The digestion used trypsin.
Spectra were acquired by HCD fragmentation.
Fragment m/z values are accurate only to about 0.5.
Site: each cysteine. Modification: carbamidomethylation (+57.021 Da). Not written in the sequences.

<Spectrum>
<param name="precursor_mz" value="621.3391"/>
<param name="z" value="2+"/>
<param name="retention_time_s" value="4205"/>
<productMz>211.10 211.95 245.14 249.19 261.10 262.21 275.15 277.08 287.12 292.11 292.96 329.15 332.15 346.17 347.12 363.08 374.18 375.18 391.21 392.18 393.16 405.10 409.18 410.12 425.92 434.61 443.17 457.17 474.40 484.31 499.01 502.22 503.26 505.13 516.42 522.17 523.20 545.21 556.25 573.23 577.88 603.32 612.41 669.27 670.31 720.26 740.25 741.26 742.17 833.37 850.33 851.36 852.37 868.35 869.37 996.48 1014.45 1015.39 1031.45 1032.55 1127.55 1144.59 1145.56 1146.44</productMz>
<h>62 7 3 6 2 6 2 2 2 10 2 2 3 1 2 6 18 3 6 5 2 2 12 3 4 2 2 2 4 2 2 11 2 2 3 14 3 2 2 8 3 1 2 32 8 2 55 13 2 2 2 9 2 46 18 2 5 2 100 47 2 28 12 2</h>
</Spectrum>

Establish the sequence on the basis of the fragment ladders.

Since the precursor at m/z 621.3391 has charge 2+, its neutral mass is 1240.664 Da.

y series, read from the C-terminus, starting from water plus a proton (19.018):
y2 262.21: +243.19 = a gap that may be D + K/Q, or E + N, or G + W, or R + S (this step gives no order)
y3 409.18: +146.97 = F
y4 522.17: +112.99 = L/I
y5 669.27: +147.10 = F
y6 740.25: +70.98 = A
y7 868.35: +128.10 = K/Q
y8 1031.45: +163.10 = Y
y9 1144.59: +113.14 = L/I
The last y ion falls 97.08 short of MH+, which corresponds to P

b-ion ladder, read starting at the N-terminus, from a single proton (1.007):
b2 211.10: +210.09 = a gap that may be L/I + P (this step gives no order)
b3 374.18: +163.08 = Y
b4 502.22: +128.04 = K/Q
b5 573.23: +71.01 = A
b7 833.37: +260.14 = a gap that may be E + M, or F + L/I, or L/I + M(+15.99), or P + Y (this step gives no order)
The last b ion falls 390.29 short of MH+ minus water, which corresponds to a gap of unknown composition

So far the sequence reads PLY(K/Q)AFLF[gap 243.19], with masses in place of the unread parts. Any L could be I.

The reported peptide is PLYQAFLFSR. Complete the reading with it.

243.19 Da is SR, whose residues add up to 243.133.
Whole peptide: calculated 1240.660 Da, measured 1240.664.

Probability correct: 0.99
Interpreted peaks: 211.10 b_2 | 245.14 y_2-NH3 | 262.21 y_2 | 374.18 b_3 | 375.18 b_3 iso1 | 391.21 y_3-H2O | 409.18 y_3 | 410.12 y_3 iso1 | 502.22 b_4 | 503.26 b_4 iso1 | 516.42 y_8 2+ | 522.17 y_4 | 523.20 y_4 iso1 | 545.21 a_5 | 573.23 b_5 | 669.27 y_5 | 670.31 y_5 iso1 | 740.25 y_6 | 741.26 y_6 iso1 | 833.37 b_7 | 850.33 y_7-H2O | 851.36 y_7-NH3 | 852.37 y_7-NH3 iso1 | 868.35 y_7 | 869.37 y_7 iso1 | 1014.45 y_8-NH3 | 1015.39 y_8-NH3 iso1 | 1031.45 y_8 | 1032.55 y_8 iso1 | 1144.59 y_9 | 1145.56 y_9 iso1